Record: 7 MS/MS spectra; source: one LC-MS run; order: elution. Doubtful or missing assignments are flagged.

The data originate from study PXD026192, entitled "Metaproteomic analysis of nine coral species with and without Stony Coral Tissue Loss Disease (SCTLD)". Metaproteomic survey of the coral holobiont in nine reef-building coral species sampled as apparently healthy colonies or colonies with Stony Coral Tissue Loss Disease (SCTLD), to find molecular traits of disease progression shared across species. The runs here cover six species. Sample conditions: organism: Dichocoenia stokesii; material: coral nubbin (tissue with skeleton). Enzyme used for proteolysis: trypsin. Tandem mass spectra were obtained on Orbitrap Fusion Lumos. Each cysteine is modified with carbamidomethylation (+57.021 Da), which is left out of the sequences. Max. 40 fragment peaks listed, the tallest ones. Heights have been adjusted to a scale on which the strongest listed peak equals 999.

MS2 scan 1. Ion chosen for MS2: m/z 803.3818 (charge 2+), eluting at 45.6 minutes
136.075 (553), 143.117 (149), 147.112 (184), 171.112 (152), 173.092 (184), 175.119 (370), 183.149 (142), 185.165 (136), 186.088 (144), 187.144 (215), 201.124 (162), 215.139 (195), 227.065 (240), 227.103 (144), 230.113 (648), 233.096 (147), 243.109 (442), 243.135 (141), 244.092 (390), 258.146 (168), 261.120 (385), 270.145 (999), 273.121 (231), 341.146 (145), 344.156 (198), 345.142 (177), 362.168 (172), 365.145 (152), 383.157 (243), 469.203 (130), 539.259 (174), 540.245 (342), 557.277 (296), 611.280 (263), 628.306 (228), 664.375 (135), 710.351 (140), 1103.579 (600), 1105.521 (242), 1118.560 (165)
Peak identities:
261.120 → y2
362.168 → y3
273.121 → b3
344.156 → b4
628.306 → b8
243.109 → y2-H2O
244.092 → y2-NH3
345.142 → y3-NH3
539.259 → b7-H2O
540.245 → b7-NH3
611.280 → b8-NH3
710.351 → b9-NH3
186.088 → internal-AGG
258.146 → internal-AVS
Peptide: ASNAGGVAVSGLEMTQN
Posterior probability: 90%
Other contenders: none found
Stretches of unproven order: A1-N3, G5-A8, V9-M14, Q16-N17

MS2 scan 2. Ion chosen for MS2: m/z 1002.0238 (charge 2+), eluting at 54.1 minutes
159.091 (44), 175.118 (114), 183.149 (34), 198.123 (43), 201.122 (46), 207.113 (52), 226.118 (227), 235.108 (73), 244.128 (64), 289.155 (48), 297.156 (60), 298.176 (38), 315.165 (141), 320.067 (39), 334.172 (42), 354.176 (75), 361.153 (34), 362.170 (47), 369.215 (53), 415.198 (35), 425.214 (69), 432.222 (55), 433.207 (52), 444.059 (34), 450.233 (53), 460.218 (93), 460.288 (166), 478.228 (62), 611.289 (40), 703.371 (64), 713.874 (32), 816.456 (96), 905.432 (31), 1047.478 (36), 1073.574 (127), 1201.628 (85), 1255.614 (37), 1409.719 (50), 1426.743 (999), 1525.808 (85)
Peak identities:
175.118 → y1
460.288 → y4
703.371 → y6
816.456 → y7
1073.574 → y9
1201.628 → y10
1426.743 → y12
713.874 → y12++
1525.808 → y13
244.128 → b3
315.165 → b4
478.228 → b5
1409.719 → y12-NH3
226.118 → b3-H2O
297.156 → b4-H2O
460.218 → b5-H2O
450.233 → a5
207.113 → internal-AY-CO
235.108 → internal-AY
334.172 → internal-VAY
354.176 → internal-PQQ
425.214 → internal-PQQA
611.289 → internal-PQQAW
159.091 → imm. W
Peptide: GSVAYVPQQAWIQN[Deamidated]ATLR
Posterior probability: 95%
Other contenders: none found
Stretches of unproven order: G1-V3, P7-Q8, A10-W11, Q13-N14, A15-L17

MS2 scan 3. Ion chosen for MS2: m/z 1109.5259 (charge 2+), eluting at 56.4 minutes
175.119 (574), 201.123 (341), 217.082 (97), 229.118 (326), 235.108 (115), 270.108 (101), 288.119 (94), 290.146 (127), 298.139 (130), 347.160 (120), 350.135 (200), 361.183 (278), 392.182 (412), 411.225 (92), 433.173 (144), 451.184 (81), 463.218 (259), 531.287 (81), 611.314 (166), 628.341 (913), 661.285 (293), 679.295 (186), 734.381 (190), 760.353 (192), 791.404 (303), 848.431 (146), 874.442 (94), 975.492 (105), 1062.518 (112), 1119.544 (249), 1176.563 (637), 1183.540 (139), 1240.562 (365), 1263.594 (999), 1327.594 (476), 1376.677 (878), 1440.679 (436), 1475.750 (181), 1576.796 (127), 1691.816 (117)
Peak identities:
175.119 → y1
290.146 → y2
1183.540 → y11
1240.562 → y12
1327.594 → y13
1440.679 → y14
229.118 → b2
392.182 → b3
463.218 → b4
679.295 → b6
661.285 → b6-H2O
760.353 → b7-H2O
201.123 → a2
217.082 → internal-N[Deamidated]T
235.108 → internal-YA
270.108 → internal-AN[Deamidated]T-H2O
288.119 → internal-AN[Deamidated]T
350.135 → internal-YAN[Deamidated]
451.184 → internal-YAN[Deamidated]T
Peptide: DLYAN[Deamidated]TVLSGGSTMYPGISDR
Posterior probability: 98%
Other contenders: none found
Stretches of unproven order: D1-L2, N5-T6, G11-S19

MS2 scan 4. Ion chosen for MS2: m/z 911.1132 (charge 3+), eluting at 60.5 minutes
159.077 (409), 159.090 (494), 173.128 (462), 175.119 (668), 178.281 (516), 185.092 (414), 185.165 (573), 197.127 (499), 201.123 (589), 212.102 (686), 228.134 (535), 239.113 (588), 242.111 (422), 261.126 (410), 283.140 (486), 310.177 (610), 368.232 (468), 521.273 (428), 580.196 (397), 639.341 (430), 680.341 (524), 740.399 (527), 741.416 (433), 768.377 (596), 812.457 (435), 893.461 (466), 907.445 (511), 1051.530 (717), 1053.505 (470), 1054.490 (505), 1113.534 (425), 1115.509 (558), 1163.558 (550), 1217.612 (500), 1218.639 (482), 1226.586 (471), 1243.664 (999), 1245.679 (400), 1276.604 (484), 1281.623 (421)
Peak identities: nothing assigned
Peptide: unassigned

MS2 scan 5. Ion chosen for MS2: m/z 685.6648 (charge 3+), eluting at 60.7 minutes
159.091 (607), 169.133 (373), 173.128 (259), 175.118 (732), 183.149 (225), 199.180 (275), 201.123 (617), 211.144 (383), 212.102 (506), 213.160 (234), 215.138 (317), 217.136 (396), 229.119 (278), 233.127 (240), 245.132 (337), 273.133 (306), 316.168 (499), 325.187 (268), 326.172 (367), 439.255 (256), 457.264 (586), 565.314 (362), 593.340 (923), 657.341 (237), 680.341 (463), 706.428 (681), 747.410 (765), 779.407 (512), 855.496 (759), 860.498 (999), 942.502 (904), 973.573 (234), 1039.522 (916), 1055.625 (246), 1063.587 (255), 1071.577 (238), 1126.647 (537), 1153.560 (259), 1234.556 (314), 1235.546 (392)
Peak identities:
175.118 → y1
565.314 → y4
680.341 → y5
779.407 → y6
1039.522 → y8
1153.560 → y9
273.133 → a2
159.091 → imm. W
Peptide: NWMNSIGVNPYVN[Deamidated]NLYR
Posterior probability: 85%
Other contenders: something unlisted, probability 15%
Stretches of unproven order: N1-V8, P10-Y11, N14-Y16

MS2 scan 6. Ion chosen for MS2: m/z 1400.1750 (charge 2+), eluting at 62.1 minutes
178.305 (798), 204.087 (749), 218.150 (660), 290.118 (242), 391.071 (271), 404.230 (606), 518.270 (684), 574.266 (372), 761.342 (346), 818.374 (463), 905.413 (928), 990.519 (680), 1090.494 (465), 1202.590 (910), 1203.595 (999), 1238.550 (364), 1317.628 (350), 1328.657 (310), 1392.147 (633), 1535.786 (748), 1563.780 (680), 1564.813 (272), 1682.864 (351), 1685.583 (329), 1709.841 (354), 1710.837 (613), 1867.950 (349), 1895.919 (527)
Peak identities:
218.150 → y2
404.230 → y3
518.270 → y4
818.374 → y8
905.413 → y9
1090.494 → y11
574.266 → b6
990.519 → b9
1202.590 → b11
1709.841 → b15
1203.595 → b11 isotope
1710.837 → b15 isotope
Peptide: SGPFGQLFRPDNFVFGQSGAGN[Deamidated]NWAK
Posterior probability: 40%
Other contenders: SGPFGQLFRPDN[Deamidated]FVFGQSGAGNNWAK, probability 20%; SGPFGQIFRPDN[Deamidated]FVFGQSGAGNNWAK, probability 20%; SGPFGQLFRPDNFVFGQSGAGNN[Deamidated]WAK, probability 10%

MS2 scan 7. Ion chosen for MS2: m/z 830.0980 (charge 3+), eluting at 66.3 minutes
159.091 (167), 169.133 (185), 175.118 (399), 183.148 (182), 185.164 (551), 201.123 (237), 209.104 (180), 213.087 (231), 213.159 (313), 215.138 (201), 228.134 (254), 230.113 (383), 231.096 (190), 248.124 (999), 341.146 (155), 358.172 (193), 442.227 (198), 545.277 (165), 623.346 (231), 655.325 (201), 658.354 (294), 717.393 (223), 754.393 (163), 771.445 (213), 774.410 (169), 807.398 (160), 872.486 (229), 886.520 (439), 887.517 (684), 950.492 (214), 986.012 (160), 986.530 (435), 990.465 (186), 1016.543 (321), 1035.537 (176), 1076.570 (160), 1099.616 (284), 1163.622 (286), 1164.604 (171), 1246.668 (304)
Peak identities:
248.124 → y2
213.159 → b2
442.227 → b4
717.393 → b6
774.410 → b7
1016.543 → b9
658.354 → b12++
230.113 → y2-H2O
231.096 → y2-NH3
1076.570 → b20-H2O++
185.164 → a2
358.172 → internal-NDK
Peptide: VLNDKFGIEEGLMTTIHAVTATQ
Posterior probability: 90%
Other contenders: none found
Stretches of unproven order: V1-L2, N3-D4, K5-F6, I8-E9, E10-L12, M13-A21, T22-Q23